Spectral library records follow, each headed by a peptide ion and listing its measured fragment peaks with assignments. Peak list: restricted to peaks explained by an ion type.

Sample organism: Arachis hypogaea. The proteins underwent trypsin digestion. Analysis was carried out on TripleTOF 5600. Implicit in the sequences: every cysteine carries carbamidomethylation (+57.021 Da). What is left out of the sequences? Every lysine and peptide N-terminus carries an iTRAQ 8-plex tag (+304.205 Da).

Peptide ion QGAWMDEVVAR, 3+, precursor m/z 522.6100
159.089	999	immonium W
175.118	483	y1
345.230	186	y3
433.266	330	b1
444.290	187	y4
490.288	488	b2
561.335	472	b3
573.327	287	y5
688.373	505	y6
747.412	197	b4
819.402	237	y7
Conf.: very high

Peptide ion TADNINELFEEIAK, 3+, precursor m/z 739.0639
305.216	180	tag ion
406.263	220	b1
451.318	999	y1
477.299	110	b2
522.350	466	y2
592.335	210	b3
635.447	205	y3
706.362	554	b4
819.445	447	b5
933.512	232	b6
1062.547	387	b7
1175.638	144	b8
Conf.: very high